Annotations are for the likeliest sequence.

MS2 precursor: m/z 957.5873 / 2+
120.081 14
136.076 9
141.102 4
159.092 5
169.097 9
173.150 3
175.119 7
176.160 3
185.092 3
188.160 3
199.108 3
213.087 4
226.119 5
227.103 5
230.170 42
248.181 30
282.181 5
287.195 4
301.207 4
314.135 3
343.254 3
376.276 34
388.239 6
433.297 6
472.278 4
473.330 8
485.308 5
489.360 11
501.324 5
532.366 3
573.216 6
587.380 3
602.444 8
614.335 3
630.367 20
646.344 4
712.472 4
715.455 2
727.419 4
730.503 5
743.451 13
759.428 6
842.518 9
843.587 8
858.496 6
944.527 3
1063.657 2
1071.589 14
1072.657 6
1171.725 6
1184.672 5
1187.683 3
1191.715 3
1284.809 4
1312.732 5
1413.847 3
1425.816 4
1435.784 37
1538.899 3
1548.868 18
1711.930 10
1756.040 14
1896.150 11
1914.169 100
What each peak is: 230.17 [cleaved tag], 287.20 [b1], 376.28 [y1], 388.24 [b2], 473.33 [a3], 489.36 [y2], 501.32 [b3], 602.44 [y3], 630.37 [b4], 715.46 [a5], 730.50 [y4], 743.45 [b5], 842.52 [b6], 843.59 [y5], 1071.59 [b8], 1072.66 [y7], 1171.73 [y8], 1184.67 [b9], 1284.81 [y9], 1312.73 [b10], 1413.85 [y10], 1425.82 [b11], 1538.90 [b12], 1914.17 [parent]
Interpretation: [+229.1629]-GTIEIVNDIQLLK[+229.1629] [almost certain, 99%]
PTMs: a TMT 6/10/11-plex tag on the N-terminus and a TMT 6/10/11-plex tag on K13
Calculated monoisotopic mass: 1913.1603 Da
Share of listed intensity explained: 54%
Bond coverage: 11 of 12
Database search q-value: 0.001
Residues the ladder does not order: N7-D8

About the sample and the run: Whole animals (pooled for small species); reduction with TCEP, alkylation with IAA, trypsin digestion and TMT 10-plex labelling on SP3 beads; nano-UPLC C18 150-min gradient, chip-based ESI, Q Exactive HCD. Experimental condition: organism: Eulimnogammarus cyaneus; material: whole body; mixed conditions: heat shock (24.6 °C, 24 h), control 6 °C before and after exposition, pooled reference. The peptides result from digestion with trypsin. MS instrument: Q Exactive. These are deconvoluted peaks, so an ion of higher charge, the precursor included, can appear at its 1+ m/z.